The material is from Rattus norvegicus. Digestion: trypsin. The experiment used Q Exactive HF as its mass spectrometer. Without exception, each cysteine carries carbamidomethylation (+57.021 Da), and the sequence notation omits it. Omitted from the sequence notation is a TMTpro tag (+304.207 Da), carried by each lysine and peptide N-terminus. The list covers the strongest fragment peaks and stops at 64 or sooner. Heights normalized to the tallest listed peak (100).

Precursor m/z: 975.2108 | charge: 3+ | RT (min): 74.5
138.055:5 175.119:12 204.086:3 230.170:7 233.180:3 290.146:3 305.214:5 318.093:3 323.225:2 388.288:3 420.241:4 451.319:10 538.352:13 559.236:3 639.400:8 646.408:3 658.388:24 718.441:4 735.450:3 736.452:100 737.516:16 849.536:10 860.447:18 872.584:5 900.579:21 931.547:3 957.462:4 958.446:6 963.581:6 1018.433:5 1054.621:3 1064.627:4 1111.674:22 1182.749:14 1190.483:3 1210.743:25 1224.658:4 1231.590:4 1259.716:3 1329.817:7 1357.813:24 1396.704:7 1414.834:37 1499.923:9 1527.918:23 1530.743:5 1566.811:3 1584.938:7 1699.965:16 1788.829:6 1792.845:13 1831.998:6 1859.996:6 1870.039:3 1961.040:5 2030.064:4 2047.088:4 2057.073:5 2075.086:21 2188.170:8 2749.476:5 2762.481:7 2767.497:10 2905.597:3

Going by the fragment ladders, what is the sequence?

The precursor has m/z 975.2108 and charge 3+, which gives a neutral mass of 2922.611 Da.

y fragments, read from the C-terminus, starting with one water and one proton (19.018):
y1 451.319: +432.301 = K(+304.21)
y2 538.352: +87.033 = S
y3 639.400: +101.048 = T
y4 736.452: +97.052 = P
y5 849.536: +113.084 = L/I
y6 963.581: +114.045 = N
y7 1064.627: +101.046 = T
y8 1224.658: +160.031 = C(+57.02)
y10 1396.704: +172.046 = tentatively D + G, order unknown
y12 1566.811: +170.107 = tentatively A + V, or G + L/I, order unknown
MH+ minus the last y ion: 1356.81 = unidentified residues

b ions read from the N-terminal end; the starting point is a proton (1.007):
b1 737.516: +736.509 = K(+304.21) with the terminal +304.21
b2 900.579: +163.063 = Y
b4 1111.674: +211.095 = tentatively N + P, order unknown
b5 1210.743: +99.069 = V
b6 1357.813: +147.070 = F
b7 1414.834: +57.021 = G
b8 1527.918: +113.084 = L/I
b9 1584.938: +57.020 = G
b10 1699.965: +115.027 = D
b11 1859.996: +160.031 = C(+57.02)
b12 1961.040: +101.044 = T
b13 2075.086: +114.046 = N
b14 2188.170: +113.084 = L/I

That gives KY<211.095>VFGLGDCTNLPTSK; these steps do not settle the rest. Leu and Ile weigh the same, so both are written L.

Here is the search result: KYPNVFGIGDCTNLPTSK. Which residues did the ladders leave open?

PN accounts for the 211.095 gap (calc. 211.096).
Total: 2922.610 Da calculated, 2922.611 Da from the precursor.

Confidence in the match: near certain, 99%
Fragment assignments: y4 736.452; b7 1414.834; b5 1210.743; b6 1357.813; b8 1527.918; b4 1111.674; b13 2075.086; b2 900.579; b10 1699.965; b1 737.516; a5 1182.749; y2 538.352; y5 849.536; y1 451.319; a8 1499.923; y3 639.400; b14 2188.170; b9 1584.938; y10 1396.704; a6 1329.817; b11 1859.996; y6 963.581; a11 1831.998; b12 1961.040; b13-H2O 2057.073; whole tag 305.214; a2 872.584; y8 1224.658; a13 2047.088; y7 1064.627; y4-H2O 718.441; y12 1566.811